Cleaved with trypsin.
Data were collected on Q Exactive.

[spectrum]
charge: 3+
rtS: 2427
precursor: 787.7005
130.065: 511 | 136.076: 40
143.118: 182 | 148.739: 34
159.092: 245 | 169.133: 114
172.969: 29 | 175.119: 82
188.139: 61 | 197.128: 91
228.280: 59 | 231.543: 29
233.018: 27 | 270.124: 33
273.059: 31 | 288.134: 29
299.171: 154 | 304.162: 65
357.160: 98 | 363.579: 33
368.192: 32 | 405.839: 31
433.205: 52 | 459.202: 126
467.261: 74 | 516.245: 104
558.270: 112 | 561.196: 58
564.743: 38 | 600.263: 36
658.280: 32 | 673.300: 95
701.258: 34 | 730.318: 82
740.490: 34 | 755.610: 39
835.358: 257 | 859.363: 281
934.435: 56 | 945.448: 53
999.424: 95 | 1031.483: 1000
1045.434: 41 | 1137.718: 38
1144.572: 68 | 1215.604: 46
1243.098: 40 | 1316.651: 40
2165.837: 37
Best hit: [Carbamidomethyl]-IQC[Carbamidomethyl]VDGEWTALPVC[Carbamidomethyl]IEEER
Confidence: favoured, 75%
Could also be: none of these (outside chance, 25%)
Neutral mass: 2360.080 Da
Fragment assignments: y1 at 175.12, y2 at 304.16, y3 at 433.21, y6 at 835.36, y7 at 934.44, y8 at 1031.48, y8^2+ at 516.25, y9 at 1144.57, y10 at 1215.60, y11 at 1316.65, b2 at 299.17, b3 at 459.20, b4 at 558.27, b5 at 673.30, b6 at 730.32, b7 at 859.36, b8 at 1045.43, a1 at 143.12, PV-CO internal at 169.13, PV internal at 197.13, WT-H2O internal at 270.12, WT internal at 288.13, PVC[Carbamidomethyl] internal at 357.16, Imm-W at 159.09